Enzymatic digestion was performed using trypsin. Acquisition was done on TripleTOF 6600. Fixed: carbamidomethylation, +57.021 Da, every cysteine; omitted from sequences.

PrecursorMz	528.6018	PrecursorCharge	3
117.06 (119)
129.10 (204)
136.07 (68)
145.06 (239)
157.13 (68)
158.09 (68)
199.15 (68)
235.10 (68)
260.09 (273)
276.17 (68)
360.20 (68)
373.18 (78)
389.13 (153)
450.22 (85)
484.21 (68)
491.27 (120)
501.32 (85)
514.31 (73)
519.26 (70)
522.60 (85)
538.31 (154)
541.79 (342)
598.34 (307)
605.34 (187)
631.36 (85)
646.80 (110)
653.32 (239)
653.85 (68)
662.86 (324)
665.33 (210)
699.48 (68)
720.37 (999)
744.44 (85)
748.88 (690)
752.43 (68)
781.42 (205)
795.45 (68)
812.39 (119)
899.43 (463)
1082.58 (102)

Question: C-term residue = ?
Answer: Arginine, R.

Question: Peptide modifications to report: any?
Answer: No, there is none to report.

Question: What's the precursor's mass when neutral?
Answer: Multiplying (m/z − 1.00728) by 3 gives a neutral mass of 1582.784 Da.

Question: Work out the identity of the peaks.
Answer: 276.17 = y2, 653.32 = y5, 781.42 = y6, 491.27 = y8^2+, 1082.58 = y9, 541.79 = y9^2+, 598.34 = y10^2+, 720.37 = y12^2+, 748.88 = y13^2+, 389.13 = b4, 158.09 = y1-NH3, 484.21 = b5-H2O, 522.60 = precursor-H2O^3+, 136.07 = imm(Y)

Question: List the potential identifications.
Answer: SGEDLTSLKDYVTR - 98%

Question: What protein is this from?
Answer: Heat shock protein (CEY00_Acc20247, A0A2R6Q912), residues 447 to 460.